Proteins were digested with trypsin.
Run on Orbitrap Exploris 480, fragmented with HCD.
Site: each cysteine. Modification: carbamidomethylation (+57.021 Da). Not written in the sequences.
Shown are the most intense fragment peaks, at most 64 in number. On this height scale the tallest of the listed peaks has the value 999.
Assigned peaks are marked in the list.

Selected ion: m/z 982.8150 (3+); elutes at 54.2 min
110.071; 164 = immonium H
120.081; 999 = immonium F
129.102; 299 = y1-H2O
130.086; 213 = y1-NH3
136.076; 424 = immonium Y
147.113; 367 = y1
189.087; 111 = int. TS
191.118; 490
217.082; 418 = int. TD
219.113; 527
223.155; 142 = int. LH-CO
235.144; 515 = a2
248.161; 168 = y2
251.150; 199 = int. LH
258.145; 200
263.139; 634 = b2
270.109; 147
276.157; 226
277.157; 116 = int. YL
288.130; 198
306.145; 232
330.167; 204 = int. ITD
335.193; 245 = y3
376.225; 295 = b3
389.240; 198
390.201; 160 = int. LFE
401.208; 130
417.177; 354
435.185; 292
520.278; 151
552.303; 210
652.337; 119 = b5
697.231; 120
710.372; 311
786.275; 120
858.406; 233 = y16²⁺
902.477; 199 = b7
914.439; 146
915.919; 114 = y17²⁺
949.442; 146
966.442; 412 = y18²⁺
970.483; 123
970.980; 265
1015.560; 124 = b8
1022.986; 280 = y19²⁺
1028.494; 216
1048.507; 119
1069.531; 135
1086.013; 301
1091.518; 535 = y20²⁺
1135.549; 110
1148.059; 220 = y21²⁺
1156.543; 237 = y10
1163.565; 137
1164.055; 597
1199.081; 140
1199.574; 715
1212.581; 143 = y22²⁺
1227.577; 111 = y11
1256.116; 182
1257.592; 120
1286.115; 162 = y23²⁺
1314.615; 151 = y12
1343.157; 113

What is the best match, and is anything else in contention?
VYLFELHITDAQTTSAGGYRCEVSTK, firm

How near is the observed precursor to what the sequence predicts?
The calculated m/z is 982.8149, so the error is +0.1 ppm.

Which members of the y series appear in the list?
y1, y2, y3, y10, y11, y12, y16, y17, y18, y19, y20, y21, y22 and y23.

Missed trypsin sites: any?
Yes, 1: after R20.